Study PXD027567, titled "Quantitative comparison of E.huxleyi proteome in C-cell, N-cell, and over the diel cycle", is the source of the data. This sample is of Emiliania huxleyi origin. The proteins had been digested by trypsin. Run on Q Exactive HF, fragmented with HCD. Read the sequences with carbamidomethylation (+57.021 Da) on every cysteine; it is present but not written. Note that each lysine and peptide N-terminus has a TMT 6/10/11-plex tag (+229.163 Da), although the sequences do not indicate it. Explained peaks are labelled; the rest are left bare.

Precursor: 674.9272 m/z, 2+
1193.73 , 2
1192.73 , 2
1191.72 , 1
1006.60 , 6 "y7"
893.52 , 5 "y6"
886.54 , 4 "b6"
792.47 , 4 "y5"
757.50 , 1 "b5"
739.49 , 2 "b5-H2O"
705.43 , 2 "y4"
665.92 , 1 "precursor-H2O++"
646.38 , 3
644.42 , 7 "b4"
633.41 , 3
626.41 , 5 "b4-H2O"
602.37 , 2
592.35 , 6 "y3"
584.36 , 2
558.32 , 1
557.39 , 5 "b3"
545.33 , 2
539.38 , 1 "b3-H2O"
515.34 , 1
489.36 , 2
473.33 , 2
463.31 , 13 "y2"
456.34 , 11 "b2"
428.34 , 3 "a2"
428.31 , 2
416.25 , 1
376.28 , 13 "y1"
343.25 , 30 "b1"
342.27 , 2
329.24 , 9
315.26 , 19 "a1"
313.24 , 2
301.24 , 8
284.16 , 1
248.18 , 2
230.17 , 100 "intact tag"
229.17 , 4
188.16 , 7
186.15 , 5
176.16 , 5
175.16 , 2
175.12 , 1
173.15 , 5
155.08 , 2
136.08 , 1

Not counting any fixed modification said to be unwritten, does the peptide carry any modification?
No, there is none to report.

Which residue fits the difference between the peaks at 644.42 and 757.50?
They sit 113.08 apart, and that matches leucine or isoleucine (L/I) (residue mass 113.08).

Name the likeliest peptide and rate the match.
{"IITSIESK": "confident"}

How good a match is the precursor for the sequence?
The error is +1.4 ppm, given a calculated m/z of 674.9262.

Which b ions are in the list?
b1, b2, b3, b4, b5 and b6.

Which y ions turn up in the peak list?
y1, y2, y3, y4, y5, y6 and y7.

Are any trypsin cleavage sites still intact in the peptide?
None.